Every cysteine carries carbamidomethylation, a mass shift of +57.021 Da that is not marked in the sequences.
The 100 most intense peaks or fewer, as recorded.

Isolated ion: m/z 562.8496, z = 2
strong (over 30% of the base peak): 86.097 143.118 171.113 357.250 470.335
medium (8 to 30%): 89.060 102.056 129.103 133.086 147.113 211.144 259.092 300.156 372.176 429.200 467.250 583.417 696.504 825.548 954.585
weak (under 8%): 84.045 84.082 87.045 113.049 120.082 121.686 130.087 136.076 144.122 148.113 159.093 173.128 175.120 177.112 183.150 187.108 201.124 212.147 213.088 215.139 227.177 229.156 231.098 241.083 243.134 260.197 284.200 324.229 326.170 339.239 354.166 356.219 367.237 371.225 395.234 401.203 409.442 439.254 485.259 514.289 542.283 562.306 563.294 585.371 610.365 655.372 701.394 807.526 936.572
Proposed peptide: GIEEILLPLK
Certainty: near certain, 99%
Molecular formula: C53H93N11O15; Monoisotopic mass: 1123.6853 Da; Precursor mass error: -0.5 ppm; Share of listed intensity explained: 86%; Backbone bonds with an ion: 8 of 9; Order not fixed by the main ion series: G1-I2
Peak annotations:
84.05 → immonium E-H2O
84.08 → immonium K-NH3
86.10 → immonium L/I
102.06 → immonium E
129.10 → y1-H2O
130.09 → y1-NH3
143.12 → a2
144.12 → a2 isotope
147.11 → y1
171.11 → b2
183.15 → int LP-CO
211.14 → int LP
212.15 → int LP isotope
215.14 → int IE-CO
227.18 → int IL
231.10 → int EE-CO
241.08 → int EE-H2O
243.13 → int IE
259.09 → int EE
260.20 → y2
300.16 → b3
324.23 → int LLP
339.24 → y3-H2O
354.17 → int IEE-H2O
356.22 → int EIL
357.25 → y3
372.18 → int IEE
401.20 → a4
429.20 → b4
470.34 → y4
485.26 → int IEEI
514.29 → a5
542.28 → b5
583.42 → y5
655.37 → b6
696.50 → y6
825.55 → y7
936.57 → y8-H2O
954.59 → y8

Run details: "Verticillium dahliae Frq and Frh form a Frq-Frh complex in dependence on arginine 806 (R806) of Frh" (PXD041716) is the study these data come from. The sample comes from Verticillium dahliae JR2. Sample conditions: strain: JR2; material: mycelium; medium: simulated xylem medium; time: 2 days; extract: GFP pull-down eluate. enzyme=trypsin. Instrument for these spectra: Q Exactive HF. Peaks come from MaxQuant's processed lists, in which most multiply charged fragments are given as 1+.